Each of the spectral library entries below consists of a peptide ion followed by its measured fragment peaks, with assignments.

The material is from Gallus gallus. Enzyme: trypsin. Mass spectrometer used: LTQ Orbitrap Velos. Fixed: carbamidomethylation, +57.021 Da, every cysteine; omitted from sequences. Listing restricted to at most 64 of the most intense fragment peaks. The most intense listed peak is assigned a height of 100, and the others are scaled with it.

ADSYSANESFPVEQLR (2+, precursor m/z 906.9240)
m/z 101.0715 I 5.85 imm. Q
m/z 110.0718 I 10.61
m/z 120.0813 I 13.35 imm. F
m/z 129.1026 I 19.91
m/z 136.0759 I 33.23 imm. Y
m/z 137.1168 I 4.94
m/z 143.1182 I 2.61
m/z 147.1132 I 6.53
m/z 159.0772 I 3.86 a2
m/z 169.0971 I 5.20
m/z 169.1335 I 2.45
m/z 173.1290 I 5.09
m/z 175.1193 I 18.44 y1
m/z 187.0726 I 8.25 b2
m/z 201.1234 I 2.42
m/z 212.1033 I 2.66
m/z 215.1397 I 5.81
m/z 223.1083 I 9.78 int. SY-CO
m/z 240.1354 I 2.49
m/z 242.1503 I 2.51 int. QL
m/z 243.1346 I 5.15
m/z 244.0930 I 5.36 int. NE
m/z 244.1665 I 4.86
m/z 251.1032 I 4.72 int. SY
m/z 256.0931 I 7.73 b3-H2O
m/z 272.1721 I 12.90
m/z 274.1028 I 14.36 b3
m/z 284.1230 I 3.10
m/z 288.2025 I 8.00 y2
m/z 320.1255 I 4.18 int. SYS-H2O
m/z 338.1382 I 4.76 int. SYS
m/z 391.1599 I 13.28
m/z 396.1506 I 4.03
m/z 409.1716 I 5.27 int. SYSA
m/z 416.2624 I 10.47 y3
m/z 419.1559 I 4.96 b4-H2O
m/z 468.2452 I 5.14
m/z 506.1889 I 4.75 b5-H2O
m/z 545.3052 I 15.83 y4
m/z 644.3682 I 5.07 y5
m/z 692.3687 I 19.25
m/z 741.4271 I 100.00 y6
m/z 743.4240 I 4.65
m/z 838.3156 I 4.07 b8
m/z 888.4940 I 35.96 y7
m/z 898.4272 I 2.70
m/z 898.9446 I 3.12
m/z 959.5330 I 41.72
m/z 975.5250 I 62.45 y8
m/z 1042.5760 I 13.42
m/z 1043.5623 I 5.02
m/z 1072.6057 I 4.35
m/z 1104.5746 I 29.91 y9
m/z 1127.5845 I 4.66
m/z 1144.5822 I 6.85
m/z 1218.6117 I 43.63 y10
m/z 1220.6292 I 7.12
m/z 1272.6711 I 5.75
m/z 1281.7051 I 8.04
m/z 1282.7295 I 7.53
m/z 1289.6538 I 29.76 y11
m/z 1291.6337 I 4.97
m/z 1376.6852 I 35.69 y12
m/z 1378.6752 I 3.20
Confidence: 99%

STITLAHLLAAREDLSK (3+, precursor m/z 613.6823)
m/z 101.0716 I 14.29
m/z 110.0718 I 17.02 imm. H
m/z 116.0710 I 9.70
m/z 120.0812 I 76.86
m/z 128.1074 I 7.42
m/z 129.1025 I 34.57 y1-H2O
m/z 130.0865 I 8.63 y1-NH3
m/z 136.0759 I 26.05
m/z 143.0817 I 9.95
m/z 147.1129 I 11.79 y1
m/z 161.0923 I 13.98 a2
m/z 173.1289 I 22.08
m/z 175.1201 I 10.31
m/z 185.1651 I 25.76
m/z 187.1443 I 11.41
m/z 189.0872 I 25.49 b2
m/z 197.1291 I 5.85
m/z 201.1237 I 19.09
m/z 213.1601 I 9.24
m/z 215.1393 I 10.11
m/z 228.1344 I 8.48
m/z 233.1650 I 7.88
m/z 237.1234 I 5.81
m/z 270.1454 I 6.24
m/z 284.1615 I 13.64 b3-H2O
m/z 288.1575 I 6.96
m/z 292.1295 I 11.60
m/z 385.2084 I 6.71 b4-H2O
m/z 415.1823 I 6.20
m/z 428.2627 I 18.31
m/z 463.7887 I 9.48
m/z 487.2664 I 6.59
m/z 493.2518 I 6.05
m/z 550.2738 I 18.85
m/z 550.9910 I 10.55 y15+++
m/z 551.3339 I 8.03
m/z 579.3642 I 6.13
m/z 586.3314 I 5.83
m/z 621.3123 I 17.79
m/z 699.4207 I 5.86
m/z 743.4637 I 6.38
m/z 749.3686 I 15.95
m/z 872.4988 I 7.87
m/z 927.5283 I 12.40
m/z 945.5899 I 6.38
m/z 1002.5589 I 13.66 y9
m/z 1115.6414 I 10.62 y10
m/z 1136.6445 I 7.12
m/z 1226.7549 I 22.78
m/z 1252.7079 I 23.40 y11
m/z 1280.6801 I 13.67
m/z 1323.7412 I 37.57 y12
m/z 1436.8260 I 37.18 y13
m/z 1492.8118 I 11.19 b14
m/z 1509.8218 I 12.12
m/z 1537.8711 I 100.00 y14
m/z 1578.8042 I 28.37
m/z 1638.8688 I 12.88
m/z 1650.9579 I 44.53 y15
m/z 1801.9232 I 12.33
m/z 1838.0382 I 25.39
m/z 2049.0554 I 17.58
m/z 2114.0730 I 13.07
m/z 2162.1382 I 8.62
Confidence: 99%